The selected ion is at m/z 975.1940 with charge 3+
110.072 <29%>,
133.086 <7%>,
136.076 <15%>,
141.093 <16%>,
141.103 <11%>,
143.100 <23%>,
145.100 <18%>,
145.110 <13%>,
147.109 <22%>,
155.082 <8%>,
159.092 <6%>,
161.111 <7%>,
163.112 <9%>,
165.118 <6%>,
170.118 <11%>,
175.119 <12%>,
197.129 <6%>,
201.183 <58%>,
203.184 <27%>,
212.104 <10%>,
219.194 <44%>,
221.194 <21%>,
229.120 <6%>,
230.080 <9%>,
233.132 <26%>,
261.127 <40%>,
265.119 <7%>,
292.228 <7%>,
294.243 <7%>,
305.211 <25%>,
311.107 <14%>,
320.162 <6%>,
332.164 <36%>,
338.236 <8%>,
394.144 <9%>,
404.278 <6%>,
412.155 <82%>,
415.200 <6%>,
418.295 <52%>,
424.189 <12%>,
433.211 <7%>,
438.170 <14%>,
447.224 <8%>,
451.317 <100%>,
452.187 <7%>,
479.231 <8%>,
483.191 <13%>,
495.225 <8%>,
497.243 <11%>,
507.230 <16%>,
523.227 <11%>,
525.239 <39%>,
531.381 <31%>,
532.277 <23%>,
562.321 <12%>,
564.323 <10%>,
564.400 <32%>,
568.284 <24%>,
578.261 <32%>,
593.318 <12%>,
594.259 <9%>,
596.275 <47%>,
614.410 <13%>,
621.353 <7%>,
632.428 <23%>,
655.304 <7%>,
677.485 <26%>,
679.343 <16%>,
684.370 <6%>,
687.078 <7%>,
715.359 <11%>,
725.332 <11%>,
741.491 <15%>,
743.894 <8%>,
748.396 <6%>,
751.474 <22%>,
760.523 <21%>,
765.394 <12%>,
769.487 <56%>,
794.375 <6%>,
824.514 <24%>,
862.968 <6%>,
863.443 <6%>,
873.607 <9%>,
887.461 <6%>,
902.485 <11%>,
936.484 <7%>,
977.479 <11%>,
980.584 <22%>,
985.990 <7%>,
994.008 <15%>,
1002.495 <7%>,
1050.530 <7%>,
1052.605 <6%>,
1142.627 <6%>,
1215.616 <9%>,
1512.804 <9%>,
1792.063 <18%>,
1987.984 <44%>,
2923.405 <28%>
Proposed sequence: unassigned

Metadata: organism=Homo sapiens. Experimental condition: material: wound scraping; clinical group: neuropathic diabetic foot ulcer. The digesting enzyme was trypsin. The measurements were made on Q Exactive. Fragment peaks have been charge-reduced to 1+ wherever their charge could be determined.